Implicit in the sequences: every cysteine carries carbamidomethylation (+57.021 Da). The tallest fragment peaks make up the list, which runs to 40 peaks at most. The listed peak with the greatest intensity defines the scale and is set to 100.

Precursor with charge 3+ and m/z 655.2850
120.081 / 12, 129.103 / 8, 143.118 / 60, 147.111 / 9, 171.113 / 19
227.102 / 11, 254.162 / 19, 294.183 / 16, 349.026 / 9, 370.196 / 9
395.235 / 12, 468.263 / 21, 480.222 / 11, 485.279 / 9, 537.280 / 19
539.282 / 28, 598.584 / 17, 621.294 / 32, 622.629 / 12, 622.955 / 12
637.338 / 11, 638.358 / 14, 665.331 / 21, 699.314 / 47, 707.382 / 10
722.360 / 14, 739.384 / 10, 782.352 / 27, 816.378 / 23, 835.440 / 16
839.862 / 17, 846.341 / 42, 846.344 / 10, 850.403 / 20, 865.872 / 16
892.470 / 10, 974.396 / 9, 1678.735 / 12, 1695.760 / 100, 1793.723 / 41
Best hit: AVPRVDS[+79.9663]QGQM[+15.9949]CGSTFK - 0.99
Chemical formula: C77H127N24O30PS2
Cleavages seen: 9 of 16
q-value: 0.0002
Observed mass: 1962.833 Da
Annotated peaks:
120.081,immonium F
129.103,y1-H2O
143.118,a2
147.111,y1
171.113,b2
254.162,internal-PR
294.183,y2
395.235,y3
539.282,y5
598.584,y15+++
622.629,precursor-H3PO4+++
638.358,b6
699.314,y6
707.382,b7-H3PO4
782.352,y7-CH4SO
835.440,b8-H3PO4
846.344,y7
892.470,b9-H3PO4
974.396,y8
1695.760,y15-H3PO4
1793.723,y15

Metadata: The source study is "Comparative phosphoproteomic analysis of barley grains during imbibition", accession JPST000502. Conditions of this sample: organism: Hordeum vulgare; strain: Golden Promise; material: embryo; extract: phosphopeptide enrichment (HAMMOC, titania). Protein digestion was performed with trypsin. Measured on TripleTOF 5600.